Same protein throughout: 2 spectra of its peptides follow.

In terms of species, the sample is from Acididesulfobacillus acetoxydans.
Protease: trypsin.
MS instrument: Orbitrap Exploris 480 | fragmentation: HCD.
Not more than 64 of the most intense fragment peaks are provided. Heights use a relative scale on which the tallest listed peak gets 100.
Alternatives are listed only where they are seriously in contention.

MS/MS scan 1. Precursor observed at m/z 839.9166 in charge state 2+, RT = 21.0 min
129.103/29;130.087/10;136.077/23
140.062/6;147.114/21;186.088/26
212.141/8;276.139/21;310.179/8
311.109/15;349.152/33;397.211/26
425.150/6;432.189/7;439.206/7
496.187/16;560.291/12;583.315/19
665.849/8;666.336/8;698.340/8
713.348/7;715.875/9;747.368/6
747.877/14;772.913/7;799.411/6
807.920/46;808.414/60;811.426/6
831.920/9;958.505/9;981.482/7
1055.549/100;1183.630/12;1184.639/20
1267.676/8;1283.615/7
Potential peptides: {"ANYM[Oxidation]KPFIDSVSYK": "very high, 99%"}
Fragment ions:
m/z 1055.549: y9
m/z 808.414: parent-64(2+)+i
m/z 807.920: parent-64(2+)
m/z 349.152: b3
m/z 129.103: y1-18
m/z 186.088: b2
m/z 397.211: y3
m/z 136.077: imm Y
m/z 147.114: y1
m/z 276.139: int. M[Oxidation]K
m/z 583.315: y5
m/z 496.187: b4
m/z 311.109: int. YM[Oxidation]
m/z 1183.630: y10
m/z 560.291: b5-64
m/z 130.087: y1-17
m/z 958.505: y8
m/z 310.179: y2
m/z 665.849: y11(2+)
m/z 698.340: y6
m/z 439.206: int. YM[Oxidation]K
m/z 981.482: b8
m/z 432.189: b4-64
m/z 425.150: int. NYM[Oxidation]
m/z 811.426: y7
m/z 747.368: y12(2+)

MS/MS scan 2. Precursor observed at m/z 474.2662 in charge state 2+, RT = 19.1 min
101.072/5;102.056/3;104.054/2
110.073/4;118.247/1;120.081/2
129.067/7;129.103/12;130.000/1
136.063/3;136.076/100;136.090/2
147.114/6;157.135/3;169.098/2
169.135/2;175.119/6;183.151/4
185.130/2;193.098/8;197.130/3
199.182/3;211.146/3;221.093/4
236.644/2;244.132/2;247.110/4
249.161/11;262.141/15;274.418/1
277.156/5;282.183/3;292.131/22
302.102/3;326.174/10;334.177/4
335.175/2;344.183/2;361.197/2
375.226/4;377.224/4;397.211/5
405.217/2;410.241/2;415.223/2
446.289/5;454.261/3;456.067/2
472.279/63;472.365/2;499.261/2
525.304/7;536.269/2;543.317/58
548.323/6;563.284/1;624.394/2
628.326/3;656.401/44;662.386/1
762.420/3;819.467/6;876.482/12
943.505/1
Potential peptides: {"AGYLAPLDK": "very high, 99%"}
Fragment ions:
m/z 136.076: imm Y
m/z 472.279: y4
m/z 543.317: y5
m/z 656.401: y6
m/z 292.131: b3
m/z 262.141: y2
m/z 129.103: y1-18
m/z 876.482: y8
m/z 249.161: int. YL-28
m/z 326.174: int. PLD
m/z 193.098: int. GY-28
m/z 525.304: y5-18
m/z 129.067: b2
m/z 819.467: y7
m/z 147.114: y1
m/z 397.211: int. APLD
m/z 277.156: int. YL
m/z 101.072: a2
m/z 375.226: y3
m/z 377.224: a4
m/z 221.093: int. GY
m/z 334.177: int. GYL
m/z 183.151: int. PL-28
m/z 211.146: int. PL
m/z 157.135: int. LA-28
m/z 282.183: int. LAP
m/z 405.217: b4
m/z 185.130: int. LA
m/z 169.098: int. AP
m/z 236.644: y4(2+)
m/z 410.241: y7(2+)
m/z 244.132: y2-18

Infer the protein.
Family 1 extracellular solute-binding protein (DEACI_1562, A0A8S0W7L6).

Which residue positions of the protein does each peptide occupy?
AGYLAPLDK (115-123), ANYMKPFIDSVSYK (134-147).

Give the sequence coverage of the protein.
Covered: 23 of 435 residues = 5%.